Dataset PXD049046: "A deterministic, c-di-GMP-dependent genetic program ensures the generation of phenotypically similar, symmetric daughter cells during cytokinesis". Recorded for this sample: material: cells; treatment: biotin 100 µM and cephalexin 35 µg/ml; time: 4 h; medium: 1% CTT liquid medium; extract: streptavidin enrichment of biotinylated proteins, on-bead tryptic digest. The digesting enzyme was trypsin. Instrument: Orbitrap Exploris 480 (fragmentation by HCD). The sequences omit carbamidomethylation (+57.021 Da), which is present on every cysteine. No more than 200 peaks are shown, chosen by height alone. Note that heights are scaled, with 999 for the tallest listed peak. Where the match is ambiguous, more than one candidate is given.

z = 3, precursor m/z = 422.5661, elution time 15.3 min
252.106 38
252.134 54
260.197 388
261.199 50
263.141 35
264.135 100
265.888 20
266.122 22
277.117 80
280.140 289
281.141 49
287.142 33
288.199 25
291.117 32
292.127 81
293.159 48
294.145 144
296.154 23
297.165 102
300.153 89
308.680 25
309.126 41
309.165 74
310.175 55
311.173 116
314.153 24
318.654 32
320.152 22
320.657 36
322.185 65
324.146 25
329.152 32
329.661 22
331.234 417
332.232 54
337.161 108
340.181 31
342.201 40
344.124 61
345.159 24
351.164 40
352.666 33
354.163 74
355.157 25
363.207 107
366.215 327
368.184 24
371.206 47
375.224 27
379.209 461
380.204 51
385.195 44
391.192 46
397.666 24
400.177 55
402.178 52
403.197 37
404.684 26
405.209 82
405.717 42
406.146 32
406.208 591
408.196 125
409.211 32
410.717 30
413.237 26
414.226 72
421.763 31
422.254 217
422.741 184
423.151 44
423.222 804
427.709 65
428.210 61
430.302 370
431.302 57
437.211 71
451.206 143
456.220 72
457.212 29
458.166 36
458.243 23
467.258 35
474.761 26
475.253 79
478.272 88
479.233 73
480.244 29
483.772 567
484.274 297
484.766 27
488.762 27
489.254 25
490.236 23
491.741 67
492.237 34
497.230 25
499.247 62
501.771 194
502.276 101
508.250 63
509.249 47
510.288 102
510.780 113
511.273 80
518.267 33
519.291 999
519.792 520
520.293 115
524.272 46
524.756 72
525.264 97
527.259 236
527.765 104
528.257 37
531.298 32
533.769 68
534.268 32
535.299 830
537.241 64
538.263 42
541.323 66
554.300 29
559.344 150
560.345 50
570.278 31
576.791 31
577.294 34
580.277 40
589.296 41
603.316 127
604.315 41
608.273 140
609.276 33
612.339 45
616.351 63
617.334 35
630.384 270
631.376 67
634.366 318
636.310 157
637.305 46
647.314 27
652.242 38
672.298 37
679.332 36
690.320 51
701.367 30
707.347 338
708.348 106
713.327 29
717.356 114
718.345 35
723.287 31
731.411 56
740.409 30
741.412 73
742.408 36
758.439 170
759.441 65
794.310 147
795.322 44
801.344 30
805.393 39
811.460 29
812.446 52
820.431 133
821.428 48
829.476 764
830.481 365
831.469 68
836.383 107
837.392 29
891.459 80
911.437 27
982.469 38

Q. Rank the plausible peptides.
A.
* DIAHAQAEVLAK | 98%

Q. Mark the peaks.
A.
y10(2+)	519.291
y8	829.476
y9(2+)	483.772
y10(2+) isotope	519.792
y3	331.234
y4	430.302
y8 isotope	830.481
b7	707.347
y9(2+) isotope	484.274
internal AHA	280.140
y6	630.384
y7	758.439
b6	636.310
y5	559.344
internal AHAQ	408.196
y10(2+) 2nd isotope	520.293
y10-NH3(2+)	510.780
internal HAQ	337.161
b8	836.383
b7 isotope	708.348
y10-H2O(2+)	510.288
b3	300.153
y9-NH3(2+)	475.253
y7-NH3	741.412
b4	437.211
y7 isotope	759.441
internal IAH	322.185
b5	508.250
internal QAEV	428.210
y4 isotope	431.302
y8-NH3	812.446
b7-NH3	690.320
y5 isotope	560.345
internal AHA isotope	281.141
y7-NH3(2+)	371.206
internal EVL	342.201
b8 isotope	837.392
y8-H2O	811.460
y9-H2O(2+)	474.761
internal AEVL	413.237
b5-H2O	490.236
Probable co-eluting peptide: LVAAGHNPMDIK, 3+, precursor 422.56. Ions: y2 260.197, y3 375.224, y5 603.316, y6 717.356, y8 911.437